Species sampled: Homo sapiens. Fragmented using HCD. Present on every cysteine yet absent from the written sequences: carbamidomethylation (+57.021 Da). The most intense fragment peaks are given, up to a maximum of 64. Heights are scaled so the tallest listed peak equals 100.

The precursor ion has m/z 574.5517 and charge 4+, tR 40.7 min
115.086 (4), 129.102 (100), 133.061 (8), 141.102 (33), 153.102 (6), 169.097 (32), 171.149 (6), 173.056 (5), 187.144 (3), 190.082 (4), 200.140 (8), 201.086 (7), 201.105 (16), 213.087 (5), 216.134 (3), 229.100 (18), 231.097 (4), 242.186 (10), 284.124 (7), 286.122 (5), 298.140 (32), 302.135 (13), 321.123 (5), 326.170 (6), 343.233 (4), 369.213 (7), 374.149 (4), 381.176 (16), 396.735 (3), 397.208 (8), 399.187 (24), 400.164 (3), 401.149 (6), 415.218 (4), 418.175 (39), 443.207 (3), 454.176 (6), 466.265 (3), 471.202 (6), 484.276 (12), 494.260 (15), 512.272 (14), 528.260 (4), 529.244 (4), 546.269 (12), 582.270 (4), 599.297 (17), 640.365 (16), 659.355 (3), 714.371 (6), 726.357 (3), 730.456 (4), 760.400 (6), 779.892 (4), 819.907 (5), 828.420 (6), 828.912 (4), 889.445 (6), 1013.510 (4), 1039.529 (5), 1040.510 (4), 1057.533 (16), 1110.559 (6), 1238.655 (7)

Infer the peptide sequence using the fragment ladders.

The precursor at m/z 574.5517 with charge 4+ has a neutral mass of 2294.178 Da.

y-ion series, C-terminus onward, starting at 19.018 (water plus a proton):
y1 133.061: +114.043 = N
y2 190.082: +57.021 = G
y3 321.123: +131.041 = M
y4 418.175: +97.052 = P
y5 546.269: +128.094 = K
y6 659.355: +113.086 = L/I
y7 760.400: +101.045 = T
y8 889.445: +129.045 = E
y10 1057.533: +168.088 = possibly A + P
Gap from the last y ion to MH+: 1237.65 = unidentified residues

Series: b; read from: N-terminus; start: a proton (1.007):
b2 169.097: +168.090 = possibly A + P
b3 298.140: +129.043 = E
b4 399.187: +101.047 = T
b5 512.272: +113.085 = L/I
b6 640.365: +128.093 = K
b? 1039.529: +399.164 = unidentified residues
b? 1110.559: +71.030 = A
b? 1238.655: +128.096 = K

These steps get as far as <gap 168.090>ETLK<gap 399.164>AK<gap 168.088>ETLKPMGN, leaving the gaps open. Any L could be I.

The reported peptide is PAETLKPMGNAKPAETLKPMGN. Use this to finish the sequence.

Gap 168.090 -> PA (168.090)
Gap 399.164 -> PMGN (399.158)
Gap 168.088 -> PA (168.090)
Calculated mass 2294.176 Da; observed 2294.178 Da.

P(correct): 99%
Interpreted peaks: 133.061: y1, 190.082: y2, 321.123: y3, 418.175: y4, 546.269: y5, 659.355: y6, 760.400: y7, 889.445: y8, 1057.533: y10, 714.371: y14^2+, 779.892: y15^2+, 828.420: y16^2+, 169.097: b2, 298.140: b3, 399.187: b4, 512.272: b5, 640.365: b6, 369.213: b7^2+, 1039.529: b10, 1110.559: b11, 1238.655: b12, 173.056: y2-NH3, 400.164: y4-H2O, 401.149: y4-NH3, 529.244: y5-NH3, 1040.510: y10-NH3, 819.907: y16-NH3^2+, 381.176: b4-H2O, 494.260: b5-H2O, 141.102: a2, 484.276: a5, 200.140: internal AK, 201.086: internal AE, 201.105: internal PM-CO, 213.087: internal ET-H2O, 229.100: internal PM, 231.097: internal ET, 242.186: internal LK, 284.124: internal AET-H2O, 286.122: internal PMG, 302.135: internal AET, 343.233: internal TLK, 374.149: internal MGNA, 415.218: internal AETL, 471.202: internal PMGNA, 599.297: internal PMGNAK